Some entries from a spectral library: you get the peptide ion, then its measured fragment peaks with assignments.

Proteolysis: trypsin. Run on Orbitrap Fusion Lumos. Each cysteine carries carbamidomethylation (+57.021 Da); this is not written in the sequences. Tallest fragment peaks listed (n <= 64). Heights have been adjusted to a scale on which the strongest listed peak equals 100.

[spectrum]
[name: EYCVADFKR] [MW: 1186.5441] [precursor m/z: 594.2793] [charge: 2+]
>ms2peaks
102.054 -> I=2 = a1
113.107 -> I=1
116.016 -> I=1
129.102 -> I=4
133.043 -> I=34 = immonium C(cam)
136.076 -> I=11 = immonium Y
141.102 -> I=2
147.112 -> I=2
175.119 -> I=20 = y1
181.096 -> I=2
202.086 -> I=2
215.084 -> I=1
220.097 -> I=2
232.111 -> I=15 = CV-CO internal
247.107 -> I=19
260.106 -> I=5 = CV internal
265.118 -> I=47 = a2
275.102 -> I=10 = b2-H2O
286.187 -> I=2 = y2-NH3
292.128 -> I=5
293.113 -> I=7 = b2
303.213 -> I=4 = y2
318.677 -> I=2 = y5^2
324.100 -> I=3 = YC internal
329.092 -> I=1
331.143 -> I=1 = CVA internal
332.160 -> I=1
344.123 -> I=8
362.135 -> I=4
407.138 -> I=4
415.198 -> I=3
433.258 -> I=3 = y3-NH3
435.132 -> I=38 = b3-H2O
439.219 -> I=2 = y7-H2O^2
443.193 -> I=4
446.169 -> I=2 = CVAD internal
450.281 -> I=35 = y3
453.143 -> I=10 = b3
461.201 -> I=1
534.203 -> I=3 = b4-H2O
548.281 -> I=3 = y4-NH3
565.309 -> I=25 = y4
587.317 -> I=5
600.333 -> I=2
618.333 -> I=2 = y5-H2O
619.321 -> I=4 = y5-NH3
636.345 -> I=100 = y5
655.364 -> I=2
718.388 -> I=2 = y6-NH3
735.414 -> I=62 = y6
877.438 -> I=1 = y7-H2O
878.418 -> I=11 = y7-NH3
895.444 -> I=82 = y7
927.451 -> I=3
1058.504 -> I=8 = y8
1169.538 -> I=15
1187.537 -> I=3
P(correct): 99%

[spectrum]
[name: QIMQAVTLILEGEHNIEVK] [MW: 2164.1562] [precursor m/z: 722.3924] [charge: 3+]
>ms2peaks
101.071 -> I=10 = a1
104.053 -> I=28 = immonium M
129.066 -> I=15
129.102 -> I=8 = y1-H2O
130.086 -> I=11 = y1-NH3
147.113 -> I=19 = y1
149.074 -> I=8
169.133 -> I=8
187.144 -> I=10 = TL-CO internal
196.145 -> I=16
197.128 -> I=30 = TL-H2O internal
199.180 -> I=10
200.102 -> I=8 = QA internal
214.155 -> I=68 = a2
215.139 -> I=15 = TL internal
224.139 -> I=11 = b2-H2O
242.150 -> I=22 = b2
246.181 -> I=23 = y2
254.149 -> I=9 = AVT-H2O internal
260.105 -> I=32 = MQ internal
272.160 -> I=8 = AVT internal
296.198 -> I=8
299.171 -> I=7 = QAV internal
331.143 -> I=26 = MQA internal
356.162 -> I=10 = b3-NH3
373.190 -> I=11 = b3
375.223 -> I=8 = y3
383.193 -> I=7
385.244 -> I=8 = AVTL internal
463.241 -> I=8 = y8^2
483.240 -> I=6 = b4-H2O
484.226 -> I=8 = b4-NH3
554.278 -> I=9 = b5-H2O
555.259 -> I=14 = b5-NH3
602.345 -> I=14 = y5
653.340 -> I=16 = b6-H2O
680.297 -> I=19
736.375 -> I=24
739.407 -> I=24 = y6
754.389 -> I=31 = b7-H2O
779.370 -> I=11
793.378 -> I=11
809.346 -> I=7
832.971 -> I=7 = y15^2
850.463 -> I=8
867.477 -> I=15 = b8-H2O
868.466 -> I=15
908.426 -> I=8
922.428 -> I=12
925.471 -> I=59 = y8
980.559 -> I=14 = b9-H2O
1021.499 -> I=11
1036.499 -> I=16 = y9-H2O
1054.515 -> I=63 = y9
1149.591 -> I=7 = y10-H2O
1167.598 -> I=100 = y10
1280.685 -> I=56 = y11
1393.767 -> I=13 = y12
1494.809 -> I=11
1494.821 -> I=17 = y13
1593.885 -> I=13 = y14
1659.853 -> I=14 = b15-H2O
1924.019 -> I=9 = y17
2147.163 -> I=9
P(correct): 99%

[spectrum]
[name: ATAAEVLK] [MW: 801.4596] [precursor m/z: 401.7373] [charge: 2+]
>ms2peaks
100.076 -> I=46
101.071 -> I=2
102.055 -> I=3 = immonium E
110.060 -> I=17
110.070 -> I=2
115.086 -> I=9 = AA-CO internal
127.086 -> I=22
129.102 -> I=21 = y1-H2O
130.086 -> I=14 = y1-NH3
136.075 -> I=3
143.081 -> I=23 = AA internal
143.118 -> I=13
145.097 -> I=100 = a2
147.113 -> I=31 = y1
147.125 -> I=2
155.081 -> I=42 = b2-H2O
173.092 -> I=49 = b2
175.119 -> I=8
181.097 -> I=5
183.076 -> I=5 = AE-H2O internal
183.113 -> I=3
185.164 -> I=4 = VL-CO internal
201.087 -> I=17 = AE internal
201.122 -> I=5 = EV-CO internal
213.159 -> I=4 = VL internal
226.118 -> I=13 = b3-H2O
229.117 -> I=10 = EV internal
242.186 -> I=7 = y2-H2O
244.129 -> I=7 = b3
254.113 -> I=4 = AAE-H2O internal
260.196 -> I=54 = y2
272.124 -> I=64 = AAE internal
272.159 -> I=3
282.143 -> I=2 = AEV-H2O internal
300.117 -> I=2
300.155 -> I=30 = AEV internal
323.908 -> I=18
326.170 -> I=2
340.186 -> I=2
342.202 -> I=2 = EVL internal
343.197 -> I=18
355.161 -> I=5
359.264 -> I=25 = y3
371.192 -> I=44 = AAEV internal
373.172 -> I=10 = TAAE internal
383.153 -> I=7
385.201 -> I=5
413.238 -> I=7 = AEVL internal
439.256 -> I=4
444.246 -> I=2
454.228 -> I=3
456.282 -> I=5
470.297 -> I=6 = y4-H2O
472.242 -> I=5
482.223 -> I=3
484.275 -> I=5
488.307 -> I=21 = y4
503.290 -> I=7
559.343 -> I=69 = y5
630.381 -> I=97 = y6
632.336 -> I=7
713.431 -> I=2
731.427 -> I=17 = y7
741.410 -> I=5
P(correct): 99%